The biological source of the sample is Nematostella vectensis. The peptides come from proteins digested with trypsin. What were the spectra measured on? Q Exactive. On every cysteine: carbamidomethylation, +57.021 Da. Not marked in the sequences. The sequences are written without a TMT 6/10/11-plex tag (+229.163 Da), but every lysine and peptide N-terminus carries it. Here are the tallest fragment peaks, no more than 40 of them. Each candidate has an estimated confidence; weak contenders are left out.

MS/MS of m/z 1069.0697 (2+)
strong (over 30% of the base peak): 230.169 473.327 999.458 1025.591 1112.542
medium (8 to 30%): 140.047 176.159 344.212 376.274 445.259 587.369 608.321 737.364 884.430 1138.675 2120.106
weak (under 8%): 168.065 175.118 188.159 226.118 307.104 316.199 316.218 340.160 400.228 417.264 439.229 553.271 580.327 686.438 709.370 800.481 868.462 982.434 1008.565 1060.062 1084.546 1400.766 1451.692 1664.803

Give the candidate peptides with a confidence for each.
NTYEFDIPQNVNPK
Probability: 0.99
Also possible: -

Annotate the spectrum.
y1 376.274
y2 473.327
y3 587.369
y4 686.438
y5 800.481
y7 1025.591
y8 1138.675
y10 1400.766
b1 344.212
b2 445.259
b3 608.321
b4 737.364
b5 884.430
b6 999.458
b7 1112.542
b10 1451.692
b12 1664.803
y7-NH3 1008.565
b6-NH3 982.434
a1 316.218
a2 417.264
a3 580.327
a4 709.370
a7 1084.546
prec-H2O²⁺ 1060.062
internal PQ 226.118
internal PQN 340.160
internal PQNV 439.229
internal PQNVN 553.271
cleaved tag 230.169

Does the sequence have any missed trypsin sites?
None.